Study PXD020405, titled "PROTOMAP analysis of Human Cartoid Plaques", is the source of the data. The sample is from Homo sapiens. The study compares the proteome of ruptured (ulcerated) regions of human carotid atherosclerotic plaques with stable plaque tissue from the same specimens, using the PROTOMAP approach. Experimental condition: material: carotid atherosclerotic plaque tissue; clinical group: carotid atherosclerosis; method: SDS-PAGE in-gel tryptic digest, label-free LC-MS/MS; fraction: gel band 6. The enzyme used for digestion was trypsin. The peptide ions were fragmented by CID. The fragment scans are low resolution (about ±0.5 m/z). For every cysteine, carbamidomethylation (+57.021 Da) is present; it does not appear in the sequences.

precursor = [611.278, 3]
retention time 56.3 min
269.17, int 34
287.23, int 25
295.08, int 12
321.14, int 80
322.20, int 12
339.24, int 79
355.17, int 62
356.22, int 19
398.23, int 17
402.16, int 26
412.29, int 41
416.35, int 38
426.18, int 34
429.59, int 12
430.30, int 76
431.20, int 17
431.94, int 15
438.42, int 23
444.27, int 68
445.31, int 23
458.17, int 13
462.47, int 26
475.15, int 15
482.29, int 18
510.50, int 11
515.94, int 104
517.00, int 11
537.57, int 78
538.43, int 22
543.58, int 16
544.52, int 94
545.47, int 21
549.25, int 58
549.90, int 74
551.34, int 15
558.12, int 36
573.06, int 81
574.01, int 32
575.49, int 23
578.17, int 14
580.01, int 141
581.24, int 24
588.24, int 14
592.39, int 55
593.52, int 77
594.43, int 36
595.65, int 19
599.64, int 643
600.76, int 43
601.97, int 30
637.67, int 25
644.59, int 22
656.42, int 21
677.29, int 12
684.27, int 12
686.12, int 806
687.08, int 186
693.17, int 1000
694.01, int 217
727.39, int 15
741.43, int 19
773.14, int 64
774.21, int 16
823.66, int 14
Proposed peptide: EGTCPEAPTDE(me)CKPVK (prob. 45%); EGTCPEAPTD(me)ECKPVK (prob. 20%); EGTCPEAPTDECK(me)PVK (prob. 15%); none of these (prob. 20%)
Precursor neutral mass: 1830.812 Da
Identified fragments (first sequence): y13^3 515.94; y9^2 544.52; y10^2 580.01; y12^2 693.17